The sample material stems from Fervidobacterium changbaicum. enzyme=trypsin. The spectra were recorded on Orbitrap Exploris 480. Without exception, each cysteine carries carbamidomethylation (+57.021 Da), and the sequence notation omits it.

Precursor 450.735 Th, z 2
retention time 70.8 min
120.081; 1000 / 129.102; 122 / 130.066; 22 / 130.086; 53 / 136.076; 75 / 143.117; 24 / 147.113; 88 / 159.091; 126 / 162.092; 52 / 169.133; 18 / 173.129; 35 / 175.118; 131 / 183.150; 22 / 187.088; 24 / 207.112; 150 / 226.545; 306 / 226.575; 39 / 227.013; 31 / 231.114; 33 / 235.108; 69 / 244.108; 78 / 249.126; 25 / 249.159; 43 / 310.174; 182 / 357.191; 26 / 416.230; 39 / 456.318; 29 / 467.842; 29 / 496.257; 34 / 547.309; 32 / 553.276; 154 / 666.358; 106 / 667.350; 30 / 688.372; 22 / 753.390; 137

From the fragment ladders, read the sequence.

Neutral mass 899.455 Da (precursor m/z 450.735, 2+).

Series: y; read from: C-terminus; start: water plus a proton (19.018):
y1 147.113: +128.095 = K
y2 310.174: +163.061 = Y
y3 496.257: +186.083 = W
y4 553.276: +57.019 = G
y5 666.358: +113.082 = L/I
y6 753.390: +87.032 = S
The whole peptide (MH+) lies 147.07 above the last y ion, matching F

Answer: the peptide is FSIGWYK, with calculated mass 899.454 Da. The ladders do not distinguish L from I.

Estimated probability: 99%
Explained peaks:
F immonium 120.081
y1-H2O 129.102
y1-NH3 130.086
Y immonium 136.076
y1 147.113
W immonium 159.091
a2 207.112
b2 235.108
internal GW 244.108
y2 310.174
internal IGW 357.191
y3 496.257
y4 553.276
y5 666.358
y6 753.390